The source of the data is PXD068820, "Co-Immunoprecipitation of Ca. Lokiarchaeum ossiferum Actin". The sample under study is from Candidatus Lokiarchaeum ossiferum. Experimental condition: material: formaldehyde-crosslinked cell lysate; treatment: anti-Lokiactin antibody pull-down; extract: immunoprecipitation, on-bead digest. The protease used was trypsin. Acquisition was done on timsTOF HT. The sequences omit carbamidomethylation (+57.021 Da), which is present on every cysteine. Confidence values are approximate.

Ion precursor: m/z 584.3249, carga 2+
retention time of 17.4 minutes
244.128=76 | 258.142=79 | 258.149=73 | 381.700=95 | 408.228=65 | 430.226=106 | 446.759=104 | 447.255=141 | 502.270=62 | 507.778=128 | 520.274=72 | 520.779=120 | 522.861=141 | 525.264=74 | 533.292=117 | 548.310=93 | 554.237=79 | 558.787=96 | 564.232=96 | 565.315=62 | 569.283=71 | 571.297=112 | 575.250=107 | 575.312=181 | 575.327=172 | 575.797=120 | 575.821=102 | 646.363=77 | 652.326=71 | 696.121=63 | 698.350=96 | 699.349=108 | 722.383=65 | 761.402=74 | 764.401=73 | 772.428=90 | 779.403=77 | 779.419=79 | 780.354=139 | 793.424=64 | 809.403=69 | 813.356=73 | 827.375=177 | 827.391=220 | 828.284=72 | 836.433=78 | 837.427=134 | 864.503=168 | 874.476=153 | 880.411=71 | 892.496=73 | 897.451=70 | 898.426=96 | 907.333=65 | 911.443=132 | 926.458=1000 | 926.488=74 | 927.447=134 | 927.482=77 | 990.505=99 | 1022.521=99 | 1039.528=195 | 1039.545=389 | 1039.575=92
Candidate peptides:
1. KLVEDHGIEK [99%]
Modifications: none | Elemental formula: C51H86N14O17 | Share of listed intensity explained: 37% | Bond coverage: 7 of 9 | Protein's organism: Candidatus Lokiarchaeum | Measured neutral mass: 1166.635 Da | Order taken from the database: D5-H6, E9-K10
Labelled peaks:
y(2)-H2O 258.142
b(7)-NH3^2 381.700
b(9)-H2O^2 502.270
y(9)^2 520.274
y(5)-H2O 565.315
p-H2O^2 575.312
y(6) 698.350
b(6) 722.383
b(7)-H2O 761.402
b(7) 779.403
y(7) 827.391
b(8)-H2O 874.476
b(8) 892.496
y(8) 926.458
y(9)-NH3 1022.521
y(9) 1039.545